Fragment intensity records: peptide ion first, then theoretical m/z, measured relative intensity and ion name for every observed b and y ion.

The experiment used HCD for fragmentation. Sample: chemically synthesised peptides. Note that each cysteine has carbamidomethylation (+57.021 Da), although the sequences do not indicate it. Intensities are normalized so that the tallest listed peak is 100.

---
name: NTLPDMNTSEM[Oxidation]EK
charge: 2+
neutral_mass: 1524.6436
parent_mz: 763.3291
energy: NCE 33
mz_array: [147.113, 216.098, 276.155, 329.182, 423.191, 552.233, 599.242, 639.265, 655.784, 740.313, 854.356, 985.396, 1100.423, 1197.476, 1310.560]
intensity_array: [5, 72, 2, 23, 10, 7, 40, 13, 12, 10, 13, 18, 13, 100, 5]
assignment: ["y1", "b2", "y2", "b3", "y3", "y4", "y10²⁺", "y5", "y11²⁺", "y6", "y7", "y8", "y9", "y10", "y11"]

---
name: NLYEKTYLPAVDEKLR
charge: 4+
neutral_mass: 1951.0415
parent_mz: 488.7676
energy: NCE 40
mz_array: [175.119, 208.653, 228.134, 273.174, 288.203, 309.847, 330.687, 380.222, 391.198, 415.740, 416.298, 464.267, 520.240, 520.809, 545.341, 660.367, 749.383, 759.436, 830.473, 912.446, 927.526, 1040.610, 1203.673, 1304.721]
intensity_array: [63, 2, 18, 8, 28, 6, 10, 16, 7, 19, 28, 100, 2, 6, 52, 78, 4, 59, 54, 1, 43, 2, 2, 1]
assignment: ["y1", "y3²⁺", "b2", "y4²⁺", "y2", "y8³⁺", "y5²⁺", "y6²⁺", "b3", "y7²⁺", "y3", "y8²⁺", "b4", "y9²⁺", "y4", "y5", "b6", "y6", "y7", "b7", "y8", "y9", "y10", "y11"]

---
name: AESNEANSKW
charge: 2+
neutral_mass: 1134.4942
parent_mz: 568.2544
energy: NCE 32
mz_array: [201.087, 205.097, 288.119, 333.192, 402.162, 420.224, 531.205, 532.736, 534.267, 602.242, 605.304, 734.347, 803.317, 848.390, 935.422, 1064.464]
intensity_array: [100, 26, 13, 30, 16, 33, 9, 1, 39, 3, 54, 29, 3, 24, 97, 4]
assignment: ["b2", "y1", "b3", "y2", "b4", "y3", "b5", "y9²⁺", "y4", "b6", "y5", "y6", "b8", "y7", "y8", "y9"]

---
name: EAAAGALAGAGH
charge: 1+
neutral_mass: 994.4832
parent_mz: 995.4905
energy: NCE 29
mz_array: [156.077, 201.087, 213.098, 272.124, 284.135, 341.157, 343.161, 400.183, 412.194, 471.220, 525.278, 584.304, 596.315, 653.337, 655.341, 712.362, 724.374, 783.400, 795.411, 840.421, 866.448]
intensity_array: [28, 2, 34, 5, 22, 97, 3, 11, 100, 42, 49, 38, 19, 29, 21, 25, 23, 19, 17, 13, 5]
assignment: ["y1", "b2", "y2", "b3", "y3", "y4", "b4", "b5", "y5", "b6", "y6", "b7", "y7", "y8", "b8", "b9", "y9", "b10", "y10", "b11", "y11"]

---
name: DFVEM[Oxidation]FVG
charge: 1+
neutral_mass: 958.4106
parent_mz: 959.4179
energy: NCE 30
mz_array: [263.103, 362.171, 469.212, 491.214, 598.254, 638.249, 785.317, 884.386]
intensity_array: [24, 24, 24, 34, 14, 82, 100, 38]
assignment: ["b2", "b3", "y4", "b4", "y5", "b5", "b6", "b7"]

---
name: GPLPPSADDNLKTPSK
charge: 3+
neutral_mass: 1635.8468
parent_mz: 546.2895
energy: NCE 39
mz_array: [147.113, 155.081, 234.145, 268.166, 331.198, 394.237, 432.245, 451.751, 509.264, 544.783, 560.340, 588.299, 636.825, 673.424, 685.352, 787.467, 902.494, 1017.521, 1088.558, 1175.590, 1272.643]
intensity_array: [17, 100, 21, 11, 64, 1, 25, 1, 2, 5, 11, 9, 26, 4, 29, 4, 4, 5, 6, 10, 7]
assignment: ["y1", "b2", "y2", "b3", "y3", "y7²⁺", "y4", "y8²⁺", "y9²⁺", "y10²⁺", "y5", "y11²⁺", "y12²⁺", "y6", "y13²⁺", "y7", "y8", "y9", "y10", "y11", "y12"]

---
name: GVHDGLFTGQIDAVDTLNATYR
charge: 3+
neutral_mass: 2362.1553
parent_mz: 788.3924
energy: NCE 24
mz_array: [175.119, 294.156, 338.182, 409.183, 414.206, 439.230, 442.717, 466.204, 506.746, 510.267, 526.772, 563.288, 579.289, 620.801, 624.310, 656.320, 676.346, 705.854, 726.357, 737.394, 763.368, 813.892, 827.405, 838.442, 870.434, 884.426, 953.469, 962.974, 1012.485, 1013.497, 1035.510, 1052.537, 1123.574, 1125.569, 1238.601, 1240.596, 1311.633, 1351.685, 1410.701]
intensity_array: [5, 2, 10, 2, 6, 12, 1, 2, 16, 13, 3, 10, 7, 23, 49, 32, 2, 11, 15, 24, 6, 11, 11, 28, 1, 5, 100, 2, 35, 18, 3, 34, 16, 14, 34, 13, 15, 5, 3]
assignment: ["y1", "b3", "y2", "b4", "b8²⁺", "y3", "b9²⁺", "b5", "b10²⁺", "y4", "y9²⁺", "b11²⁺", "b6", "b12²⁺", "y5", "b13²⁺", "y12²⁺", "b14²⁺", "b7", "y6", "b15²⁺", "b16²⁺", "b8", "y7", "b17²⁺", "b9", "y8", "b19²⁺", "b10", "b20²⁺", "y19²⁺", "y9", "y10", "b11", "y11", "b12", "b13", "y12", "b14"]

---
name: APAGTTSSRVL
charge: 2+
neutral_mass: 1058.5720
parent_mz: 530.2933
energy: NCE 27
mz_array: [132.102, 169.097, 240.134, 297.156, 398.203, 415.212, 464.746, 474.303, 494.775, 499.251, 561.336, 662.383, 763.431, 820.452, 891.489, 988.542]
intensity_array: [1, 26, 13, 7, 6, 4, 9, 4, 100, 2, 11, 19, 10, 29, 34, 2]
assignment: ["y1", "b2", "b3", "b4", "b5", "b9²⁺", "b10²⁺", "y4", "y10²⁺", "b6", "y5", "y6", "y7", "y8", "y9", "y10"]

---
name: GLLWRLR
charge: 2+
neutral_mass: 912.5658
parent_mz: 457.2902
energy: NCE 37
mz_array: [171.113, 175.119, 284.197, 288.203, 315.695, 372.237, 428.779, 444.304, 470.276, 626.377, 630.383, 739.461, 743.468]
intensity_array: [46, 100, 12, 32, 15, 29, 12, 7, 5, 29, 20, 5, 12]
assignment: ["b2", "y1", "b3", "y2", "y4²⁺", "y5²⁺", "y6²⁺", "y3", "b4", "b5", "y4", "b6", "y5"]

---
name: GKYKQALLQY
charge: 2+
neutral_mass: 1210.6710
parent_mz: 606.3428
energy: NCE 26
mz_array: [182.081, 186.124, 310.140, 349.187, 395.235, 423.224, 451.777, 477.282, 515.806, 536.308, 577.832, 605.341, 607.345, 676.378, 735.404, 789.462, 863.499, 902.546, 1026.562, 1030.604]
intensity_array: [23, 25, 43, 9, 9, 15, 23, 10, 100, 4, 1, 11, 3, 17, 4, 54, 10, 100, 25, 16]
assignment: ["y1", "b2", "y2", "b3", "b7²⁺", "y3", "b8²⁺", "b4", "b9²⁺", "y4", "y9²⁺", "b5", "y5", "b6", "y6", "b7", "y7", "b8", "y8", "b9"]

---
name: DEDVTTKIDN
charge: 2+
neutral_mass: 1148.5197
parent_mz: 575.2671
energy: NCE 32
mz_array: [133.061, 245.077, 248.088, 360.104, 361.172, 459.172, 489.267, 560.220, 590.314, 661.268, 691.362, 790.430, 902.447, 905.457, 1017.474]
intensity_array: [26, 67, 3, 100, 2, 6, 19, 5, 17, 1, 49, 11, 5, 16, 5]
assignment: ["y1", "b2", "y2", "b3", "y3", "b4", "y4", "b5", "y5", "b6", "y6", "y7", "b8", "y8", "b9"]